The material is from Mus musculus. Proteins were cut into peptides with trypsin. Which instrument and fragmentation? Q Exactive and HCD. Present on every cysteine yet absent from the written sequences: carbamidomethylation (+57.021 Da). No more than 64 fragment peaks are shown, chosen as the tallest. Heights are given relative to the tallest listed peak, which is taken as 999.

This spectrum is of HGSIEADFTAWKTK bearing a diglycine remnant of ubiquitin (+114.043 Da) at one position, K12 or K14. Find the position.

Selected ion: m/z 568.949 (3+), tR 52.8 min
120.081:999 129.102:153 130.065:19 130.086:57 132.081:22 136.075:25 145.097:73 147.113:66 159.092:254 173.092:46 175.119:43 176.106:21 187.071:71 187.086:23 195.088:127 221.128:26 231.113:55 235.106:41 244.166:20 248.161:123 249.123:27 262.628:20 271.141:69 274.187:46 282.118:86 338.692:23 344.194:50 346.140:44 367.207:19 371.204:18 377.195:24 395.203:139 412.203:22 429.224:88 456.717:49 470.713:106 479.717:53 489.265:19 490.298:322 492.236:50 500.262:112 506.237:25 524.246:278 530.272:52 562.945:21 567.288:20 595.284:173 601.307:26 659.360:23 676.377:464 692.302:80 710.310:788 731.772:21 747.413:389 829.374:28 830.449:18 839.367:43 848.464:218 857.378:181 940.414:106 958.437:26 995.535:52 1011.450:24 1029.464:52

The signal assigned to y1 at 147.113 and y2 at 248.161 is compatible with K12 and not with K14. Site: K12. Peptide: HGSIEADFTAWK(gg)TK.

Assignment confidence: 99%
Ion assignments: 120.081 imm F; 129.102 y1-H2O; 130.086 y1-NH3; 145.097 internal TA-CO; 147.113 y1; 159.092 imm W; 173.092 internal TA; 187.071 internal AD; 195.088 b2; 221.128 internal FT-CO; 231.113 internal FT-H2O; 248.161 y2; 249.123 internal FT; 262.628 b5^2; 282.118 b3; 338.692 y4^2; 344.194 internal K(gg)T; 367.207 a4; 377.195 b4-H2O; 395.203 b4; 429.224 internal WK(gg); 470.713 b9-H2O^2; 479.717 b9^2; 489.265 y7-H2O^2; 490.298 y3; 500.262 internal AWK(gg); 506.237 b5-H2O; 524.246 b5; 530.272 internal WK(gg)T; 562.945 parent-H2O^3; 567.288 a6; 595.284 b6; 601.307 internal TAWK(gg); 676.377 y4; 692.302 b7-H2O; 710.310 b7; 747.413 y5; 830.449 y6-H2O; 839.367 b8-H2O; 848.464 y6; 857.378 b8; 940.414 b9-H2O; 995.535 y7; 1011.450 b10-H2O; 1029.464 b10